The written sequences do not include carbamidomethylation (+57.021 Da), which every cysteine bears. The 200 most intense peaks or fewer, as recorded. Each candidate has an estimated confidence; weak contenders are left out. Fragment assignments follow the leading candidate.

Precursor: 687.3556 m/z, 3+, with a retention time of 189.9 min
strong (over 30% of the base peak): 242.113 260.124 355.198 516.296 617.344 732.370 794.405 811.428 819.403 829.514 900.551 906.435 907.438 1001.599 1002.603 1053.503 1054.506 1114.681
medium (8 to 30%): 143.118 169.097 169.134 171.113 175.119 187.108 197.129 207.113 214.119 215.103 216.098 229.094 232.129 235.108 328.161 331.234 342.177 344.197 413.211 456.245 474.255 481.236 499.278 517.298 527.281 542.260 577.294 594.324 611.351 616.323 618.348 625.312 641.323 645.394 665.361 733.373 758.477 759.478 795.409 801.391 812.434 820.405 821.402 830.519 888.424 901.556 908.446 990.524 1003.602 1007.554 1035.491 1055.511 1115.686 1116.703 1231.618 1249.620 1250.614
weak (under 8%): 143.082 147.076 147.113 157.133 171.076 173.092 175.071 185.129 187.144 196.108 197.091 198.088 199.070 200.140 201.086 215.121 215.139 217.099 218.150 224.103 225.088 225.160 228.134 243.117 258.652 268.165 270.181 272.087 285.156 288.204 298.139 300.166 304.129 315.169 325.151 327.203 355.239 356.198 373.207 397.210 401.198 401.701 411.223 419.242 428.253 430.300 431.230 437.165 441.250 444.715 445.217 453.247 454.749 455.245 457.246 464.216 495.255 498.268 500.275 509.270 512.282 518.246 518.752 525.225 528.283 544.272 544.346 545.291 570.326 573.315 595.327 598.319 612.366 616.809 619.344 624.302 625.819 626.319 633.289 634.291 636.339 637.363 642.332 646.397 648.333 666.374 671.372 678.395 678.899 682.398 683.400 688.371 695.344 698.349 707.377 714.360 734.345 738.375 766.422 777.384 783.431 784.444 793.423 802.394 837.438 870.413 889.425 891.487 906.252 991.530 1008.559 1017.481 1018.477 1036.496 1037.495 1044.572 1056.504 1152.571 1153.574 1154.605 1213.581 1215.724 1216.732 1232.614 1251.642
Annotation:
175.119 → y1
288.204 → y2
419.242 → y3
516.296 → y4
258.652 → y4^2
617.344 → y5
732.370 → y6
819.403 → y7
906.435 → y8
1053.503 → y9
1152.571 → y10
1249.620 → y11
625.312 → y11^2
171.113 → b2
270.181 → b3
498.268 → b5
611.351 → b6
811.428 → b8
1007.554 → b10
714.360 → y6-H2O
801.391 → y7-H2O
401.198 → y7-H2O^2
888.424 → y8-H2O
444.715 → y8-H2O^2
1035.491 → y9-H2O
518.246 → y9-H2O^2
1231.618 → y11-H2O
616.809 → y11-NH3^2
481.236 → b5-NH3
594.324 → b6-NH3
665.361 → b7-NH3
793.423 → b8-H2O
794.405 → b8-NH3
990.524 → b10-NH3
143.118 → a2
783.431 → a8
147.076 → internal SS-CO
157.133 → internal LA-CO
169.134 → internal PV-CO
173.092 → internal AE-CO
175.071 → internal SS
185.129 → internal LA
197.129 → internal PV
200.140 → internal NL-CO
201.086 → internal AE
207.113 → internal FS-CO
214.119 → internal VN
217.099 → internal FS-H2O
228.134 → internal NL
229.094 → internal NN
235.108 → internal FS
298.139 → internal AEP
327.203 → internal IVN
328.161 → internal VNN
342.177 → internal NNL
344.197 → internal PVF
397.210 → internal AEPV
411.223 → internal LAEP
431.230 → internal PVFS
437.165 → internal FSSD
633.289 → internal PVFSSD
215.121 → internal VN 13C
401.701 → y7-H2O^2 13C
445.217 → y8-H2O^2 13C
517.298 → y4 13C
518.752 → y9-H2O^2 13C
595.327 → b6-NH3 13C
618.348 → y5 13C
625.819 → y11^2 13C
626.319 → y11^2 13C2
634.291 → internal PVFSSD 13C
733.373 → y6 13C
795.409 → b8-NH3 13C
802.394 → y7-H2O 13C
812.434 → b8 13C
820.405 → y7 13C
821.402 → y7 13C2
889.425 → y8-H2O 13C
907.438 → y8 13C
908.446 → y8 13C2
991.530 → b10-NH3 13C
1008.559 → b10 13C
1036.496 → y9-H2O 13C
1037.495 → y9-H2O 13C2
1054.506 → y9 13C
1055.511 → y9 13C2
1153.574 → y10 13C
1232.614 → y11-H2O 13C
1250.614 → y11 13C
Suggested sequence: GIVNNLAEPVFSSDTPMIR
Match confidence: 99%
Also possible: nothing close
Molecular formula: C90H146N24O29S; Error: +2.0 ppm; Matched intensity: 54%; Bond coverage: 15 of 18; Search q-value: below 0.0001; Neutral mass: 2059.045 Da; Stretches of unproven order: G1-I2, A7-E8

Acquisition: Recorded for this sample: organism: Synechococcus; treatment: cyanophage infection. The proteins had been digested by trypsin. For these measurements the instrument was Q Exactive and fragmentation was done by HCD.